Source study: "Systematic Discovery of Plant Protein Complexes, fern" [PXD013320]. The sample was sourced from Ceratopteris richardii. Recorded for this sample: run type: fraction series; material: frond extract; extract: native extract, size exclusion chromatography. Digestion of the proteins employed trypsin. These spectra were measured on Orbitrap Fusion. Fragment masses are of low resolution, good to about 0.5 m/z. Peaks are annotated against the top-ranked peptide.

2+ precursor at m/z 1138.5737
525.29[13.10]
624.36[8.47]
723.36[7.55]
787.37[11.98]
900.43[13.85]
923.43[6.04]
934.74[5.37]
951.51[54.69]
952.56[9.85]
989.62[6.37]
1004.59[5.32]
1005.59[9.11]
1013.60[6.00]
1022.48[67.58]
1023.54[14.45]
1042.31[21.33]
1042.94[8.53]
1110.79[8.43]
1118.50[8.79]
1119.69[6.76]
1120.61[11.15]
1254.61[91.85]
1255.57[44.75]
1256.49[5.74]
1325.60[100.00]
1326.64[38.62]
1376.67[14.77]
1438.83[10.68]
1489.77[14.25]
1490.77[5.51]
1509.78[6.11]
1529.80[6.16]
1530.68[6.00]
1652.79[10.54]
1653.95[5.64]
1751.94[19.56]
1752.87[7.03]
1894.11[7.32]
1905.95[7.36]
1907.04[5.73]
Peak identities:
525.29  y5
624.36  y6 +V
787.37  y7 +Y
900.43  y8 +L
1013.60  y9 +I
1254.61  y12 +PGS
1325.60  y13 +A
1438.83  y14 +I
1509.78  y15 +A
1905.95  y19
951.51  b10
1022.48  b11 +A
1376.67  b15
1489.77  b16 +L
1652.79  b17 +Y
1751.94  b18 +V
1894.11  b20 +AA
1004.59  b11-H2O
1005.59  b11-NH3
923.43  a10
952.56  b10 13C
1023.54  b11 13C
1255.57  y12 13C
1326.64  y13 13C
1490.77  b16 13C
1653.95  b17 13C
1752.87  b18 13C
1907.04  y19 13C
Plausible peptides:
* EVAAPNGQAIAPGSILYVAAC[Trioxidation]GR	strong
Calculated monoisotopic mass: 2275.1267 Da
Explained intensity: 86%
Bonds covered: 11 of 22
Order not fixed by the main ion series: E1-A4, P5-Q8, P12-S14, C21-R23